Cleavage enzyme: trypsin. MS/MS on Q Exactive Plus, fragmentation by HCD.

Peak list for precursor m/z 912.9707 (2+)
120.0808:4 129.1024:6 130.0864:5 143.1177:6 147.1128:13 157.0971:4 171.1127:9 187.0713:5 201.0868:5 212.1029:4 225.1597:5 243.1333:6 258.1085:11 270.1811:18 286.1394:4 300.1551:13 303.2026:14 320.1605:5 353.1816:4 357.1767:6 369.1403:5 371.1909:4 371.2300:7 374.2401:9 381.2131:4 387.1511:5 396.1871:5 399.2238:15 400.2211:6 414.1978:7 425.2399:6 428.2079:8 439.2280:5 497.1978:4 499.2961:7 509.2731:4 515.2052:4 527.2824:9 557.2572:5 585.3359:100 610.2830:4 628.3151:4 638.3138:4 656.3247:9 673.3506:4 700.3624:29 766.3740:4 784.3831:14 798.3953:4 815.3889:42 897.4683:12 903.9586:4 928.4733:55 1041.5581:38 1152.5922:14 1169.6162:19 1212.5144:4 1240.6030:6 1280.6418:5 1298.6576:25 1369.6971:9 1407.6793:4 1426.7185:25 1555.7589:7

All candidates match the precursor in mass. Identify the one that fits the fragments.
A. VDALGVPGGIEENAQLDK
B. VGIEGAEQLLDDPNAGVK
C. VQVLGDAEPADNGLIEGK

B, sequence VGIEGAEQLLDDPNAGVK. Match counts for b and y ions: 5 for A, 21 for B and 1 for C.

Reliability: 99%
Ions assigned:
ion	m/z
a2	129.1024
y1-NH3	130.0864
internal GI-CO	143.1177
y1	147.1128
b2	157.0971
internal GI	171.1127
internal EG	187.0713
internal AE	201.0868
internal PN	212.1029
internal IE	243.1333
internal EQ	258.1085
b3	270.1811
internal GIE	300.1551
y3	303.2026
internal EQL-H2O	353.1816
internal GIEG	357.1767
internal EQL	371.1909
a4	371.2300
y4	374.2401
b4-H2O	381.2131
internal EGAE	387.1511
b4	399.2238
internal PNAGV	439.2280
b6-H2O	509.2731
b6	527.2824
y6	585.3359
b7-H2O	638.3138
b7	656.3247
y7	700.3624
b8-H2O	766.3740
b8	784.3831
y8	815.3889
b9	897.4683
parent-H2O²⁺	903.9586
y9	928.4733
y10	1041.5581
y11-NH3	1152.5922
y11	1169.6162
b12	1240.6030
y12-H2O	1280.6418
y12	1298.6576
y13	1369.6971
y14	1426.7185
y15	1555.7589